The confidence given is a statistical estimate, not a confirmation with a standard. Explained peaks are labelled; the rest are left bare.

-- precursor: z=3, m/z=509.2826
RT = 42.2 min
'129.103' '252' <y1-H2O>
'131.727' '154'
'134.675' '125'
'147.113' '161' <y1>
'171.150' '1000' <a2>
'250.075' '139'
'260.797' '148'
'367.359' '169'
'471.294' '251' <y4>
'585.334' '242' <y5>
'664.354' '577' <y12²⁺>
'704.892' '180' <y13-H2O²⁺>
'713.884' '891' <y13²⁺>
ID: VVAREEGTVNPNLK, probability 90%
Bonds covered: 5 of 13 | Species: Bacillus subtilis | Precursor neutral mass: 1524.826 Da

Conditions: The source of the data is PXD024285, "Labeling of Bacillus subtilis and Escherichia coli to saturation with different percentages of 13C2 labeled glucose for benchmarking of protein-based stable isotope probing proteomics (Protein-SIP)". Organisms in this study: Escherichia coli and Bacillus subtilis subsp. subtilis 6051-HGW. Sample details: strain: ATCC 6051; material: cells; medium: Bacillus minimal medium with glucose; treatment: glucose-2-13C labeling; dose: 0% 13C2 glucose (natural abundance). Cleavage enzyme: trypsin. The peptide ions were fragmented by HCD; the mass spectrometer was Q Exactive Plus.